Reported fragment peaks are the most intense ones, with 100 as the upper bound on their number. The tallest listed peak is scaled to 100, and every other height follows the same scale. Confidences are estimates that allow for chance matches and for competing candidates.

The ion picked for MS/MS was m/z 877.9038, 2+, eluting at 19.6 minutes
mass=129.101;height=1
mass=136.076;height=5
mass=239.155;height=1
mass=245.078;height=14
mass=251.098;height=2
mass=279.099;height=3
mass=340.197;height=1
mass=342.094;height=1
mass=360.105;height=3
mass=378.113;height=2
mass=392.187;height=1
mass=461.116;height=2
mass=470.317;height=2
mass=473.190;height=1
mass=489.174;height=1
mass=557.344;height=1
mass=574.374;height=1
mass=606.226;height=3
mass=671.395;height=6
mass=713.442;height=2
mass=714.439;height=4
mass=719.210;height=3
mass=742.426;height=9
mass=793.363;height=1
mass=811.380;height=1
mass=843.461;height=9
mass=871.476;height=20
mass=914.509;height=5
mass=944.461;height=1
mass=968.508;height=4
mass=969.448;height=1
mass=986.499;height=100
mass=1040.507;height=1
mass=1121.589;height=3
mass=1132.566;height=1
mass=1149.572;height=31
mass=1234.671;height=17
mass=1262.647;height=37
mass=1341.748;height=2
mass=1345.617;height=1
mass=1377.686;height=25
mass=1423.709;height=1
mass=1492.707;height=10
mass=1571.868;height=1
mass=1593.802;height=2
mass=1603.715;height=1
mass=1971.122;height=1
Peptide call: VRTLSNAEDYLDDED 99%
Modifications: none
Chemical formula: C72H111N19O32
Calculated mass: 1753.7643 Da
Error: +16.4 ppm
Backbone bonds with an ion: 11 of 14
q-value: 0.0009
Species: Homo sapiens
Peak annotations:
- immonium Y, 136.076
- b2-NH3, 239.155
- y2-H2O, 245.078
- DY internal, 279.099
- b3-NH3, 340.197
- y3-H2O, 360.105
- y3, 378.113
- DYL internal, 392.187
- b4, 470.317
- LDDE internal, 473.190
- b5, 557.344
- y5, 606.226
- b6, 671.395
- a7, 714.439
- b7, 742.426
- b14++, 811.380
- b8, 871.476
- b9-H2O, 968.508
- b9-NH3, 969.448
- b9, 986.499
- b10-NH3, 1132.566
- b10, 1149.572
- a11, 1234.671
- b11, 1262.647
- b12, 1377.686
- b13, 1492.707
- b14-H2O, 1603.715

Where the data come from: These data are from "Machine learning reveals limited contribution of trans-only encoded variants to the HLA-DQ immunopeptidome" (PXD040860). The origin of the sample is Homo sapiens. HLA-DQ-bound peptides were purified with an HLA-DQ-specific antibody from 16 HLA-homozygous B lymphoblastoid cell lines covering 14 frequent HLA-DQ molecules. The data were used to train and evaluate a peptide presentation predictor and to test whether trans-only HLA-DQ alpha/beta variants contribute to the HLA-DQ immunopeptidome. Each cell line's eluate was fractionated by reversed-phase HPLC, and each fraction was run separately. The sample: run type: fraction series; strain: IHW09063; material: HLA-homozygous B lymphoblastoid cells; medium: RPMI with 15% fetal bovine serum and sodium pyruvate; extract: HLA-DQ-bound peptides (SPVL3 antibody affinity eluate); fraction: RP-HPLC fraction 20. Was there a digestion step? No, the peptides were measured without protease treatment. Spectra from TripleTOF 5600.